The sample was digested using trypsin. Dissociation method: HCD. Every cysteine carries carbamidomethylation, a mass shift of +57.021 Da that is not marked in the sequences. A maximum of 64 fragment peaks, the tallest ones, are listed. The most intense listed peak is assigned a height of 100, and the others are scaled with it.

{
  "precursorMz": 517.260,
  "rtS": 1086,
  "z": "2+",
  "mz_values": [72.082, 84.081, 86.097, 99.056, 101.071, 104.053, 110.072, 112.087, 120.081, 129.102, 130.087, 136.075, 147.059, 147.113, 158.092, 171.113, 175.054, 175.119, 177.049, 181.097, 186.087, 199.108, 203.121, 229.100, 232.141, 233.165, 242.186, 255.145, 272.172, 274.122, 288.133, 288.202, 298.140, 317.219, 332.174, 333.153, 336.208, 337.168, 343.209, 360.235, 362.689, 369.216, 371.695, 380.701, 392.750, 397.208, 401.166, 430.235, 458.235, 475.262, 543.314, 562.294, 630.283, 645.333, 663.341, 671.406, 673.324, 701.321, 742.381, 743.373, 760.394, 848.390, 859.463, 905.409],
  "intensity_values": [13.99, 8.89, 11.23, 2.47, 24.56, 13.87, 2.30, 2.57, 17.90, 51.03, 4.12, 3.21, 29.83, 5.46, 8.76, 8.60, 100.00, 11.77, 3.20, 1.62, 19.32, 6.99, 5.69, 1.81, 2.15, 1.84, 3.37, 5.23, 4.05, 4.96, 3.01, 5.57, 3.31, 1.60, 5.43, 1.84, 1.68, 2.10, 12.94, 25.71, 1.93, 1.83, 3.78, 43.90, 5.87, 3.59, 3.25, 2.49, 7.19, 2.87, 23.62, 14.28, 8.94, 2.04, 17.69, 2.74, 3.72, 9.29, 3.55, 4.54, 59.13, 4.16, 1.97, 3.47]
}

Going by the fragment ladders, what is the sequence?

Precursor neutral mass is 1032.505 Da (m/z 517.260, charge state 2+).

Here is the y series, read from the C-terminus and starting from water plus a proton (19.018):
y1 175.119: +156.101 = R
y2 232.141: +57.022 = G
y3 360.235: +128.094 = K
y4 475.262: +115.027 = D
y5 562.294: +87.032 = S
y6 663.341: +101.047 = T
y7 760.394: +97.053 = P
y8 859.463: +99.069 = V
From: last y ion; to: whole peptide (MH+); difference: 174.05 = a gap consistent with S + S

For the b series, read from the N-terminus and start from a proton (1.007):
b? 175.054: +174.047 = a gap consistent with S + S
b? 274.122: +99.068 = V

From these steps alone: <gap 174.047>VPTSDKGR.

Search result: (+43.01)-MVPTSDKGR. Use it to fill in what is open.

- (+43.01)-M: calculated 174.046, observed 174.047
Peptide mass: 1032.502 Da (calculated).

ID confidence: 0.99
Matched peaks:
| m/z | ion |
|---|---|
| 72.082 | imm V |
| 84.081 | imm K-NH3 |
| 104.053 | imm M |
| 112.087 | imm R-NH3 |
| 147.059 | a1 |
| 158.092 | y1-NH3 |
| 171.113 | int(PT-CO) |
| 175.054 | b1 |
| 175.119 | y1 |
| 181.097 | int(PT-H2O) |
| 199.108 | int(PT) |
| 232.141 | y2 |
| 274.122 | b2 |
| 332.174 | y6²⁺ |
| 343.209 | y3-NH3 |
| 360.235 | y3 |
| 371.695 | y7-H2O²⁺ |
| 380.701 | y7²⁺ |
| 401.166 | int(PTSD) |
| 430.235 | y8²⁺ |
| 458.235 | y4-NH3 |
| 475.262 | y4 |
| 562.294 | y5 |
| 645.333 | y6-H2O |
| 663.341 | y6 |
| 742.381 | y7-H2O |
| 743.373 | y7-NH3 |
| 760.394 | y7 |
| 859.463 | y8 |